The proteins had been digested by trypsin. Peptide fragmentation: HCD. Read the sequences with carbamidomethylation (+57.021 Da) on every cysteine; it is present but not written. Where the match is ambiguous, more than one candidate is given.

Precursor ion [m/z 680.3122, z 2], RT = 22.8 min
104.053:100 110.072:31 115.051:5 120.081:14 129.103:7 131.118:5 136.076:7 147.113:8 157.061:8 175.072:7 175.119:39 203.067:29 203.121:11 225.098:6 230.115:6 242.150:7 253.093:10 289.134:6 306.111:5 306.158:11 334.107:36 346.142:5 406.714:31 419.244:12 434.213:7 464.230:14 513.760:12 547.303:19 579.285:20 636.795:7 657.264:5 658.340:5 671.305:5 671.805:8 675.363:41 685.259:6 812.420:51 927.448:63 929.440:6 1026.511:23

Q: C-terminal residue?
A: R = arginine.

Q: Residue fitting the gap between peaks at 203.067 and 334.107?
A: The two peaks differ by 131.040; this matches methionine (M), residue mass 131.040.

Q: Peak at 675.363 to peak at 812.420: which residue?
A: Peak-to-peak difference 137.057; matches histidine (H), residue mass 137.059.

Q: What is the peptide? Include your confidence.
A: SDMVDHQQLMR - 0.99

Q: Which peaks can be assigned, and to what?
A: Imm-M = 104.053 | y7 = 927.448 | y6 = 812.420 | y5 = 675.363 | y1 = 175.119 | b3 = 334.107 | Imm-H = 110.072 | y6^2+ = 406.714 | b2 = 203.067 | y8 = 1026.511 | y9^2+ = 579.285 | y4 = 547.303 | y7^2+ = 464.230 | y8^2+ = 513.760 | y3 = 419.244 | y2 = 306.158 | int. DH = 253.093 | precursor-H2O^2+ M+1 = 671.805 | a2 = 175.072 | int. QL = 242.150 | y10^2+ = 636.795 | y2-NH3 = 289.134 | b6 = 685.259 | int. DH-CO = 225.098 | int. DMV = 346.142 | a6 = 657.264 | a3 = 306.111 | precursor-H2O^2+ = 671.305 | y5-NH3 = 658.340